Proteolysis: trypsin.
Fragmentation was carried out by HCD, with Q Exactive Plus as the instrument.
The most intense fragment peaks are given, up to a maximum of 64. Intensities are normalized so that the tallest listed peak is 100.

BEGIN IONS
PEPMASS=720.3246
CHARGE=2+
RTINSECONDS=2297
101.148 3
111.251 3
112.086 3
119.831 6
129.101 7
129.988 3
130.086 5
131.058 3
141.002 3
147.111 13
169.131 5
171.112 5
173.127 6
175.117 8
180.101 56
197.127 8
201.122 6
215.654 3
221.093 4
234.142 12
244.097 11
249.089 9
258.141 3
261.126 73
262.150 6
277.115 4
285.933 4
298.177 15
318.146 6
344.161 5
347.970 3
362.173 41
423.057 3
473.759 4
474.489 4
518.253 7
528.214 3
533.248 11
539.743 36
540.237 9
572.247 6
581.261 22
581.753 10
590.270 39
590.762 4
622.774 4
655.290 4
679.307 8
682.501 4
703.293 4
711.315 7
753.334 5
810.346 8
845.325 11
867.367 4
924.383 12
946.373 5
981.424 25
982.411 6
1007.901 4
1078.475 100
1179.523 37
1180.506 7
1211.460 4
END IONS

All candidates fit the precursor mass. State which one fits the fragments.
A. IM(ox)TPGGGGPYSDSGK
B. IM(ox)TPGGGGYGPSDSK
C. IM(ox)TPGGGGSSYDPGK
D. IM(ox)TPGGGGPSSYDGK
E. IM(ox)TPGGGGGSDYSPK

IM(ox)TPGGGGYGPSDSK, labeled B. Matches (b and y ions) = 9 for A, 11 for B, 9 for C, 9 for D and 9 for E.

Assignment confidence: firm
Matched peaks: y1 (147.111), y2 (234.142), y5 (533.248), y6 (590.270), y7 (753.334), y11 (981.424), y12 (1078.475), y12 2+ (539.743), y13 (1179.523), b2 (261.126), b3 (362.173), y1-H2O (129.101), y1-NH3 (130.086), y13-H2O 2+ (581.261), y13-NH3 2+ (581.753), b2-CH4SO (197.127), b3-CH4SO (298.177), b3-H2O (344.161), parent-H2O 2+ (711.315), int GY (221.093), int M(ox)T (249.089), int YGP (318.146)